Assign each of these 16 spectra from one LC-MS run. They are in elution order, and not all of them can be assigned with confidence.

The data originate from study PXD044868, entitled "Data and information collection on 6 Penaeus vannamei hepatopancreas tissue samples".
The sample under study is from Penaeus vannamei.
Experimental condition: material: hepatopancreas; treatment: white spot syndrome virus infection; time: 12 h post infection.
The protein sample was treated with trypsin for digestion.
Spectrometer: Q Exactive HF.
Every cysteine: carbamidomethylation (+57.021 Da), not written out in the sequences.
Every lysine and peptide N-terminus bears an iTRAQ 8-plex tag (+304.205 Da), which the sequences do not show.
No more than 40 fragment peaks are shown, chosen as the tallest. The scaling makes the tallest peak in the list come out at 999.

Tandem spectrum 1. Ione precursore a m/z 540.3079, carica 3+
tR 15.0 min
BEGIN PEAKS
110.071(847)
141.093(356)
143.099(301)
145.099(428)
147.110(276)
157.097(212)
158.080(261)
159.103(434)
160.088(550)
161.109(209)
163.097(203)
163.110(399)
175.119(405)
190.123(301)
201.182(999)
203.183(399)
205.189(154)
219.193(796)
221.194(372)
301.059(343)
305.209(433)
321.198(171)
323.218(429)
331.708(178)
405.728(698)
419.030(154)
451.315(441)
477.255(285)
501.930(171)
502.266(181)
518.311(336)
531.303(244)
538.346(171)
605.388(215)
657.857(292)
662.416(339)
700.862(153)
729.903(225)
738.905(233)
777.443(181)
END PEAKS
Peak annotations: 451.315 -> y1; 538.346 -> y2; 405.728 -> b4^2+; 502.266 -> y7-18^2+; 110.071 -> immonium H
Shortlist:
1. RHPDVGDSK | 90%
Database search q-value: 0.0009
Protein: [histone H3]-trimethyl-L-lysine(4) demethylase (C7M84_001879, A0A423TSF4)
Organism: Penaeus vannamei

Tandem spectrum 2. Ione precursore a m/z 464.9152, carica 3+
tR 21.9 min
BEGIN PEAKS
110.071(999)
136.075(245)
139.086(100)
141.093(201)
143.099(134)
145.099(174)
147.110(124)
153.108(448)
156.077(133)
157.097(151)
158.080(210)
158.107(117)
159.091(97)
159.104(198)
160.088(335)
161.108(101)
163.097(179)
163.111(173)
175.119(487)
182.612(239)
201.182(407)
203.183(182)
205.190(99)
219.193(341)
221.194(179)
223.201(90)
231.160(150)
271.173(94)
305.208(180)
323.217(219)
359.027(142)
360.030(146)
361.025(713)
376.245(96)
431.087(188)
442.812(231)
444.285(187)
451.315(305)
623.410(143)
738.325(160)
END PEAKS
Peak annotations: 175.119 -> y1; 738.325 -> y6; 231.160 -> b1^2+; 271.173 -> b2-17^2+; 136.075 -> immonium Y
Shortlist:
1. RPPPMGYDR | 90%
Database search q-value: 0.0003
Protein: Putative RNA-binding protein 4 isoform X2 (C7M84_002401, A0A3R7MK72)
Organism: Penaeus vannamei

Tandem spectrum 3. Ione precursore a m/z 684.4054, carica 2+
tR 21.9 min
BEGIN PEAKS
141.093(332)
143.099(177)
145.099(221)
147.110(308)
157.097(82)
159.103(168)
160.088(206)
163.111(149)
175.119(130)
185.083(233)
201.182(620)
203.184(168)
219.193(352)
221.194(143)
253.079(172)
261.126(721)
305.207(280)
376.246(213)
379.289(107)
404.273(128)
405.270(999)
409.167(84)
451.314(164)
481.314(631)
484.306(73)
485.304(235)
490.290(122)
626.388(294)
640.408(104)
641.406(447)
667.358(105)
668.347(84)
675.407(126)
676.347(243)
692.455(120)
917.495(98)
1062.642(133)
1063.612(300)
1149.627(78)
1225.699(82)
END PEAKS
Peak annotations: 451.314 -> y1; 692.455 -> y3; 376.246 -> b1; 490.290 -> b2; 676.347 -> b4; 917.495 -> b6; 675.407 -> precursor-18^2+
Shortlist:
1. ANADIQK | 45%
2. ANADLQK | 45%

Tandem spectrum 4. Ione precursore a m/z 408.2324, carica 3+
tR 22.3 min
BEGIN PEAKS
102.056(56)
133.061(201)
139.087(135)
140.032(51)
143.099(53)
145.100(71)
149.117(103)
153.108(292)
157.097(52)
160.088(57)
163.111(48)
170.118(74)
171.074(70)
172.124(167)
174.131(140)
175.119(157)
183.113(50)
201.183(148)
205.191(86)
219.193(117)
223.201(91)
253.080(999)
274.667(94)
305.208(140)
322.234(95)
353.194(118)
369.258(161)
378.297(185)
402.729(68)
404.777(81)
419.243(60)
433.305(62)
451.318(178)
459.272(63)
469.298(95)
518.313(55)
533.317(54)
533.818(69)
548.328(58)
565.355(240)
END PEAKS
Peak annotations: 175.119 -> y1; 419.243 -> y3; 518.313 -> y4; 353.194 -> b3^2+; 402.729 -> b4^2+; 459.272 -> b5^2+; 102.056 -> immonium E
Shortlist:
1. ERDVIMR | 90%
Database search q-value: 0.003

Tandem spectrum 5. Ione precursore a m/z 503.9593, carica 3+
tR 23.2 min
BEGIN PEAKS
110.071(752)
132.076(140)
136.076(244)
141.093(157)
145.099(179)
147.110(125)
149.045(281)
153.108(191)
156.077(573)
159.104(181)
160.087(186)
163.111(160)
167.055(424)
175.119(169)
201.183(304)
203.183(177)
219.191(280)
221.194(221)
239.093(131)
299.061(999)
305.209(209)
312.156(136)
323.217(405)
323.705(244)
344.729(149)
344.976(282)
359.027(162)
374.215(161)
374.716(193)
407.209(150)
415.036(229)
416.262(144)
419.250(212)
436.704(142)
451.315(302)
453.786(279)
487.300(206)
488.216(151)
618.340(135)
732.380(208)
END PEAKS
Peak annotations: 451.315 -> y1; 407.209 -> b5^2+; 110.071 -> immonium H
Shortlist:
1. HGANEVFK | 90%
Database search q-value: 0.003
Protein: Putative chromatin-remodeling complex ATPase chain Iswi (C7M84_009424, A0A3R7QMG0)
Organism: Penaeus vannamei

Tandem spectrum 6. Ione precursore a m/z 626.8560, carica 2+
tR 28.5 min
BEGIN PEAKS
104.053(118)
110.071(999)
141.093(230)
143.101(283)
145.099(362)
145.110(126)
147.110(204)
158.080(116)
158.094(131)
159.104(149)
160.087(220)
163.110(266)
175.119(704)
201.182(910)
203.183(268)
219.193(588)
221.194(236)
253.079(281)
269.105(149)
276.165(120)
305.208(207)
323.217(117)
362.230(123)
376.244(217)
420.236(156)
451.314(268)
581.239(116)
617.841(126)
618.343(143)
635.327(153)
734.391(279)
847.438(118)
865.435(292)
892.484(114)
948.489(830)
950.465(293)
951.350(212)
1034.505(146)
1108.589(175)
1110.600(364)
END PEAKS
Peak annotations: 175.119 -> y1; 362.230 -> b1; 892.484 -> b6; 158.094 -> y1-17; 617.841 -> precursor-18^2+; 618.343 -> precursor-17^2+
Shortlist:
1. GCVSLAVSR | 90%
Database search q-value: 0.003
Protein: AP-2 complex subunit alpha (C7M84_007735, A0A423TBL1)
Organism: Penaeus vannamei

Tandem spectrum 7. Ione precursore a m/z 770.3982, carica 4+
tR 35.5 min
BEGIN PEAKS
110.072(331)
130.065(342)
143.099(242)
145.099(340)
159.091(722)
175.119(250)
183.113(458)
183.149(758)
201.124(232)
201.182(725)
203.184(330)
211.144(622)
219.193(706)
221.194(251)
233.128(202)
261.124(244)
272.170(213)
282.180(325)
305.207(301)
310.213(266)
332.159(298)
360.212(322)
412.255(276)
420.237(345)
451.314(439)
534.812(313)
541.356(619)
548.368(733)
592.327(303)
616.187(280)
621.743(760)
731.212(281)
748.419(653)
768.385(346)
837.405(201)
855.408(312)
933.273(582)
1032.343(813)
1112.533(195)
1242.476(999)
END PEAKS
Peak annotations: 451.314 -> y1; 548.368 -> y2; 748.419 -> y7^2+; 420.237 -> b1; 768.385 -> b4; 855.408 -> b5; 1112.533 -> b7; 837.405 -> b5-18; 159.091 -> immonium W
Shortlist:
1. DYGQSWALDDQPCEEKPK | 90%
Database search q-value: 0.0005
Protein: Putative hemocytin (C7M84_019118, A0A3R7P7D5)
Organism: Penaeus vannamei

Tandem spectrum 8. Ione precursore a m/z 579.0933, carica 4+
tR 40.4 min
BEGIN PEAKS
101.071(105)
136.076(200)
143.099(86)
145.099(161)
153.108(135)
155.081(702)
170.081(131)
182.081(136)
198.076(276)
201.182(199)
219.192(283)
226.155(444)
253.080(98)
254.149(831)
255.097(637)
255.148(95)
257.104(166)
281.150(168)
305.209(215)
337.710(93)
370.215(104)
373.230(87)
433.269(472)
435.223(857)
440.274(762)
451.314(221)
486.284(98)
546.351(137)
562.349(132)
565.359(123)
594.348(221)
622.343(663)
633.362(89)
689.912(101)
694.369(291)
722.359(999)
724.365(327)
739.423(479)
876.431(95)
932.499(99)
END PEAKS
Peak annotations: 451.314 -> y1; 565.359 -> y2; 433.269 -> b1; 546.351 -> b2; 101.071 -> immonium Q
Shortlist:
1. QLQAAKEELENK | 90%
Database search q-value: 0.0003
Protein: Moesin/ezrin/radixin homolog 1 (C7M84_016573, A0A3R7PAT7)
Organism: Penaeus vannamei

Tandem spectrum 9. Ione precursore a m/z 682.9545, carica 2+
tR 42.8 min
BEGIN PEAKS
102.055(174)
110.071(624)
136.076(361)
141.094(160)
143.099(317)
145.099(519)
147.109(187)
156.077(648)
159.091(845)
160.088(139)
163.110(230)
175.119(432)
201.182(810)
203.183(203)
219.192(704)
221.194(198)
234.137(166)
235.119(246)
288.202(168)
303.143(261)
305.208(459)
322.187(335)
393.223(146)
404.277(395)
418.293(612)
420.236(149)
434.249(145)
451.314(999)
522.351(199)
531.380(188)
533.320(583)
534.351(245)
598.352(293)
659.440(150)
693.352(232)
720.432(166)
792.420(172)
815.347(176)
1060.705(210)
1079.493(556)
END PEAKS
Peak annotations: 451.314 -> y1; 522.351 -> y2; 418.293 -> b1; 531.380 -> b2; 659.440 -> b3; 305.208 -> cleaved tag
Shortlist:
1. LIQAIAK | 90%
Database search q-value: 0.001

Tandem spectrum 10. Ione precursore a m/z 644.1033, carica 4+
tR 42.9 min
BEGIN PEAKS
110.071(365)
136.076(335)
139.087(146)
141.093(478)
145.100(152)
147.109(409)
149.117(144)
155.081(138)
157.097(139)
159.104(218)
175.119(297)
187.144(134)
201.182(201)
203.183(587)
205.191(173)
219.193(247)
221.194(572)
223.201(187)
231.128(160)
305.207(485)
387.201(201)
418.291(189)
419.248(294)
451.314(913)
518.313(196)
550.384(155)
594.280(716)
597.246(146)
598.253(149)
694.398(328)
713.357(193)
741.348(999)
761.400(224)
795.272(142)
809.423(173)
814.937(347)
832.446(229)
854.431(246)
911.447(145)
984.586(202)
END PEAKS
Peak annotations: 451.314 -> y1; 814.937 -> y12^2+; 419.248 -> b1; 518.313 -> b2; 761.400 -> b4; 832.446 -> b5; 110.071 -> immonium H; 305.207 -> cleaved tag
Shortlist:
1. NVQDAIADAEQRGEHALK | 90%
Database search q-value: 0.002
Protein: Keratin, type II cytoskeletal 2 epidermal (KRT2, P35908)
Organism: Homo sapiens

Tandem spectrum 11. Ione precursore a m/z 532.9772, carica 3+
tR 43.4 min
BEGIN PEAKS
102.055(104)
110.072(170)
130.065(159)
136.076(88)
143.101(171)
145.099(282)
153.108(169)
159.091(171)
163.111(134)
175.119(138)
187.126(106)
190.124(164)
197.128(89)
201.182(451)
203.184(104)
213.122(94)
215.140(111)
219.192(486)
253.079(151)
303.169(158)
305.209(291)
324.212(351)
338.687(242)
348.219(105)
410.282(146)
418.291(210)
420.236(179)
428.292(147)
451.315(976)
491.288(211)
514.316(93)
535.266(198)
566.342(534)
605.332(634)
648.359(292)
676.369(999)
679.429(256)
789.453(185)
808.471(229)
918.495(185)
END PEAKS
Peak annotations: 451.315 -> y1; 566.342 -> y2; 679.429 -> y3; 808.471 -> y4; 491.288 -> b1; 605.332 -> b2; 676.369 -> b3; 789.453 -> b4; 918.495 -> b5; 102.055 -> immonium E; 159.091 -> immonium W; 305.209 -> cleaved tag
Shortlist:
1. WNAIELDK | 99%
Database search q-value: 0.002

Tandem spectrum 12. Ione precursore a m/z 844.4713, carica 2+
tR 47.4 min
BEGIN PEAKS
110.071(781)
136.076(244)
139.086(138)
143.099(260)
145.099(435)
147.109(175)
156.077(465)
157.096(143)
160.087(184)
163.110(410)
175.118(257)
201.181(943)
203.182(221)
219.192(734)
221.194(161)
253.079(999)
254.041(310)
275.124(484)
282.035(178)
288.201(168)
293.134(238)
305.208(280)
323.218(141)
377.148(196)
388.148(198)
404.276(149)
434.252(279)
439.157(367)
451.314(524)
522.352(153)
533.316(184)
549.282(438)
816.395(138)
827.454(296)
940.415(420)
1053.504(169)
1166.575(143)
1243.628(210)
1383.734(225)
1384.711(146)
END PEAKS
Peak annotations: 451.314 -> y1; 522.352 -> y2; 434.252 -> b1; 549.282 -> b2; 940.415 -> b5; 1053.504 -> b6; 1166.575 -> b7
Shortlist:
1. EDFEDLLAK | 99%
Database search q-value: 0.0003

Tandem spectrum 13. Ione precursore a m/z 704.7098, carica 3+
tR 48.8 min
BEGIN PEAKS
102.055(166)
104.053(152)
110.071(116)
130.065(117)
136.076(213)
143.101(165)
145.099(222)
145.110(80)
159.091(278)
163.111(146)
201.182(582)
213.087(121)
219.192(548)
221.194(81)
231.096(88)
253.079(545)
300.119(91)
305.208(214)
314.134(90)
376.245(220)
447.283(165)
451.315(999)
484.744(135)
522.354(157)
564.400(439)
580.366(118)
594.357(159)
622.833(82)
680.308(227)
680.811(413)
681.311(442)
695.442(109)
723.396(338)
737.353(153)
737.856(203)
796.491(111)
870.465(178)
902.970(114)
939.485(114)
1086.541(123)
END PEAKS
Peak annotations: 451.315 -> y1; 564.400 -> y2; 695.442 -> y3; 796.491 -> y4; 376.245 -> b1; 447.283 -> b2; 594.357 -> b3; 723.396 -> b4; 870.465 -> b5; 1086.541 -> b7; 939.485 -> b6-18; 102.055 -> immonium E; 104.053 -> immonium M
Shortlist:
1. AAFEFSETETMLK | 99%
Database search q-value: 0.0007
Protein: Leukotriene A-4 hydrolase (C7M84_005985, A0A3R7M967)
Organism: Penaeus vannamei

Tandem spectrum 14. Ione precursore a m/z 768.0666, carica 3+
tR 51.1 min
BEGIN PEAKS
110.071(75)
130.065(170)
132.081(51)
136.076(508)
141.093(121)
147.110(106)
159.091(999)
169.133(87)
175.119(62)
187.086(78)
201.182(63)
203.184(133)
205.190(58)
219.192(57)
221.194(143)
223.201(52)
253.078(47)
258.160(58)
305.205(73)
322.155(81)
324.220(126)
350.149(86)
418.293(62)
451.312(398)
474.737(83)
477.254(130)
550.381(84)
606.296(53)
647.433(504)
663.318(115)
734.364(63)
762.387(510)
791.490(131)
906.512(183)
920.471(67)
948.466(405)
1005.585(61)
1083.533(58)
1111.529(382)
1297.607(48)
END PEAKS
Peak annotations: 451.312 -> y1; 550.381 -> y2; 647.433 -> y3; 324.220 -> y3^2+; 791.490 -> y5; 906.512 -> y6; 1005.585 -> y7; 477.254 -> b2; 606.296 -> b3; 663.318 -> b4; 762.387 -> b5; 948.466 -> b6; 1111.529 -> b7; 1297.607 -> b8; 920.471 -> a6; 1083.533 -> a7; 322.155 -> WY-28 internal; 350.149 -> WY internal; 136.076 -> immonium Y; 159.091 -> immonium W
Shortlist:
1. GDEGVWYWVDGSPVK | 99%
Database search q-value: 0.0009
Protein: Lectin B isoform 2 (C7M84_007818, A0A423UBM5)
Organism: Penaeus vannamei

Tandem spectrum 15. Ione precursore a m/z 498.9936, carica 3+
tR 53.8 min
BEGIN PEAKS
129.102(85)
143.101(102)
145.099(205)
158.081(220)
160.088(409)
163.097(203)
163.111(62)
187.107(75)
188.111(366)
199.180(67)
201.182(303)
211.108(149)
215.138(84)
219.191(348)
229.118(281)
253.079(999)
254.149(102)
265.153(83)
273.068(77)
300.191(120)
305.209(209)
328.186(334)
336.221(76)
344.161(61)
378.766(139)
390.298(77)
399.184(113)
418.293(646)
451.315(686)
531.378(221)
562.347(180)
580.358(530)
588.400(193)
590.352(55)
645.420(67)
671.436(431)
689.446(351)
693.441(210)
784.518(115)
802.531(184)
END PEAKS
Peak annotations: 451.315 -> y1; 580.358 -> y2; 693.441 -> y3; 418.293 -> b1; 531.378 -> b2; 588.400 -> b3; 689.446 -> b4; 802.531 -> b5; 562.347 -> y2-18; 671.436 -> b4-18; 784.518 -> b5-18; 390.298 -> a1; 215.138 -> TL internal; 305.209 -> cleaved tag
Shortlist:
1. IIGTLLEK | 99%
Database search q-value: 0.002

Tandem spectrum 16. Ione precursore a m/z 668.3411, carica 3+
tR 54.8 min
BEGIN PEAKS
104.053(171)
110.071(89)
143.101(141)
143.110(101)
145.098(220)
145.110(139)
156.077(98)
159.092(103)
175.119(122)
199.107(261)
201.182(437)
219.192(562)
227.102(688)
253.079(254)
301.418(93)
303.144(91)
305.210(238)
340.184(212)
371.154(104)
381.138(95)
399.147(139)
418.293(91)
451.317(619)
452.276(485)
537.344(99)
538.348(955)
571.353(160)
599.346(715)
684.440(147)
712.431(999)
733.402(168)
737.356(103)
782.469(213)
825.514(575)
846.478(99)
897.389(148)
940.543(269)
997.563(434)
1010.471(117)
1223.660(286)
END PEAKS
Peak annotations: 175.119 -> y1; 733.402 -> y6; 846.478 -> y7; 737.356 -> b4; 897.389 -> b5; 1010.471 -> b6; 305.210 -> cleaved tag
Shortlist:
1. TSEDCLFLNVFTPR | 90%
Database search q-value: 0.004